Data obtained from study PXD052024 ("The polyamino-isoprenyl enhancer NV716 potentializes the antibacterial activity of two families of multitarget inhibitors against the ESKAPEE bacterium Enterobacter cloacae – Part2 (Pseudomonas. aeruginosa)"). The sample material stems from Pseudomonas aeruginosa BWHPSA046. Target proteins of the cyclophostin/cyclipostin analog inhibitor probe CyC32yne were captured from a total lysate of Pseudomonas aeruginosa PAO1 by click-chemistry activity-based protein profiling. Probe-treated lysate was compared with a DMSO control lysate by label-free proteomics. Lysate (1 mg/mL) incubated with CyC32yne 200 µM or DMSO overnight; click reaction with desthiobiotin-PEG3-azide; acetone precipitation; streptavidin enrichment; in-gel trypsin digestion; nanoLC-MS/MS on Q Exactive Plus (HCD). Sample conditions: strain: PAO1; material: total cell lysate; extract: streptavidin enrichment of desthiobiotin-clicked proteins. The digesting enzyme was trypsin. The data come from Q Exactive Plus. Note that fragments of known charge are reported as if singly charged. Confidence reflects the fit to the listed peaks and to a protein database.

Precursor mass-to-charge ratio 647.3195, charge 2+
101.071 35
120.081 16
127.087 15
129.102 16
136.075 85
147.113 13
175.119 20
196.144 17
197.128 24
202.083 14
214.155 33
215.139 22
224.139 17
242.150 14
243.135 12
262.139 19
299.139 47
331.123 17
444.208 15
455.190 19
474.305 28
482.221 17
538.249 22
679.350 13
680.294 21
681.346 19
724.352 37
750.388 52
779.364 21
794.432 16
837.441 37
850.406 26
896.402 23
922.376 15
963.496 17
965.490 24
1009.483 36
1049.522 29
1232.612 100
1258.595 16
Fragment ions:
ion	m/z
y1	147.113
y2	262.139
y4	538.249
b2	242.150
y1-H2O	129.102
y7-NH3	922.376
b2-H2O	224.139
a1	101.071
a2	214.155
F immonium	120.081
Best match: QLLDDK(+43.01)FEDK
Certainty: 25%
Other contenders: (+43.01)-QLLDDKFEDK 5%
Localization is not certain.
Neutral mass: 1292.624 Da